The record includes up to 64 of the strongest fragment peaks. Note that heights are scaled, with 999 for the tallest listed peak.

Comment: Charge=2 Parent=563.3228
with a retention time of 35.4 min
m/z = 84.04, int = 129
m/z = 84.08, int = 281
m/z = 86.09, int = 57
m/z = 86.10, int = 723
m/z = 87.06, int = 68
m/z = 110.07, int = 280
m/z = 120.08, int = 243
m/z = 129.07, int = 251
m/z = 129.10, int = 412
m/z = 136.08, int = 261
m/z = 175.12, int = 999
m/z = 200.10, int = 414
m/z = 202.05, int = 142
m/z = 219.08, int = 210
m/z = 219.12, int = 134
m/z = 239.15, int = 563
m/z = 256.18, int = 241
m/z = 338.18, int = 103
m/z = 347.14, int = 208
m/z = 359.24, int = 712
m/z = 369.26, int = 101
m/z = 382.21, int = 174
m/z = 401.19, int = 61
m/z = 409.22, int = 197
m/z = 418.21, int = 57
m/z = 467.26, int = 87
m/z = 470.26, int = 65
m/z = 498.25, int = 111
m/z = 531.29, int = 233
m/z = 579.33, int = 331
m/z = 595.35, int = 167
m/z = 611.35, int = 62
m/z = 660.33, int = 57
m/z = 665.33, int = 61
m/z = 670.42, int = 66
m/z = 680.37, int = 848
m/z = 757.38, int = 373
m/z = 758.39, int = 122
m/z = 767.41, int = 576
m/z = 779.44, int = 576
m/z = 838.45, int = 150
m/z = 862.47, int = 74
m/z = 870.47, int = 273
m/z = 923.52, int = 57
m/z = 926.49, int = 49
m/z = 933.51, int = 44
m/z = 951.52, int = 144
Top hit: VRLPEGDALR [near certain]
Precursor mass error: +0.7 ppm; Intensity explained: 48%; Bond coverage: 7 of 9; From protein: Lysine-specific demethylase 5B (Kdm5b, Q80Y84); Location: 1244-1253; Species: Mus musculus
Peak labels:
| m/z | ion |
|---|---|
| 175.12 | y1 |
| 86.10 | imm(L/I) |
| 359.24 | y3 |
| 767.41 | b7 |
| 239.15 | b2-NH3 |
| 757.38 | y7 |
| 870.47 | y8 |
| 256.18 | b2 |
| 531.29 | y5 |
| 595.35 | b5 |
| 838.45 | b8 |
| 951.52 | b9 |
| 84.04 | imm(E-H2O) |
| 369.26 | b3 |
| 467.26 | b9-H2O^2 |
| 660.33 | y6 |
| 933.51 | b9-H2O |
Further peaks fit a co-eluting peptide: GAAM(+15.99)VTAVAYR (2+, m/z 563.29): b2 129.07, b3 200.10, y2 338.18, b4 347.14, y3 409.22, y5 579.33, y6 680.37, y7 779.44

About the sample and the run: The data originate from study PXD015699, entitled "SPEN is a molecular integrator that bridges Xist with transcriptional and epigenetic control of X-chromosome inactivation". The material is from Mus musculus. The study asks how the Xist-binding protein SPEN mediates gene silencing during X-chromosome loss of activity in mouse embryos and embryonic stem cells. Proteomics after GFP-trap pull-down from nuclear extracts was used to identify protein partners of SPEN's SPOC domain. Peptides were generated by digestion with trypsin. The mass spectrometer used was Q Exactive HF-X, with HCD as the fragmentation method.